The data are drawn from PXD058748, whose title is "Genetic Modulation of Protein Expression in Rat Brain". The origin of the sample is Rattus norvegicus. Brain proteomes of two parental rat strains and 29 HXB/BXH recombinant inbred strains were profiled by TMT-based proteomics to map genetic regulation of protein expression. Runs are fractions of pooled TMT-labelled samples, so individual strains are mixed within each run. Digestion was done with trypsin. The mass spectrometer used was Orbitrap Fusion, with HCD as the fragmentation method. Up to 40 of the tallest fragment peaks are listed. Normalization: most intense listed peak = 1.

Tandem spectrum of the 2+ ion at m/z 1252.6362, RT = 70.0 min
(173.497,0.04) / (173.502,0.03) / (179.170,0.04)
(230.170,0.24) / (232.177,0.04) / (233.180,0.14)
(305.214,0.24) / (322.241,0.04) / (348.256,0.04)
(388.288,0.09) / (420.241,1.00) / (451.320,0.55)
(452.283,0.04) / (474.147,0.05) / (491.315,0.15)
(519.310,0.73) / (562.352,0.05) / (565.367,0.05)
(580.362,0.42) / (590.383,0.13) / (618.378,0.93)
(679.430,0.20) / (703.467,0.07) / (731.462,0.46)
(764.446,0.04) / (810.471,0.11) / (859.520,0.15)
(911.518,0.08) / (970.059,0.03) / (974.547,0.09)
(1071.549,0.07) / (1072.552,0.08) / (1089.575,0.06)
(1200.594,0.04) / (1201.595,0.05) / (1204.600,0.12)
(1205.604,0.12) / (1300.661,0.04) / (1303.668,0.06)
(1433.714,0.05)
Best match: (tmtpro)-DVVIQDDDVEC(cam)TMVEK(tmtpro) at M+1 - 90%
Chemical formula: C93[13C]14H177N21[15N]4O38S2
Share of listed intensity explained: 86%
Measured neutral mass: 2503.258 Da (M+1 peak)
Residues whose order the peaks leave open: none
What each peak is: 451.320 [y1]; 580.362 [y2]; 679.430 [y3]; 810.471 [y4]; 911.518 [y5]; 1071.549 [y6]; 1200.594 [y7]; 420.241 [b1]; 519.310 [b2]; 618.378 [b3]; 731.462 [b4]; 859.520 [b5]; 974.547 [b6]; 1089.575 [b7]; 1204.600 [b8]; 1303.668 [b9]; 562.352 [y2-H2O]; 1072.552 [b7-NH3]; 491.315 [a2]; 590.383 [a3]; 703.467 [a4]; 474.147 [internal QDDD]; 305.214 [intact tag]; 1201.595 [y7 M+1]; 1205.604 [b8 M+1]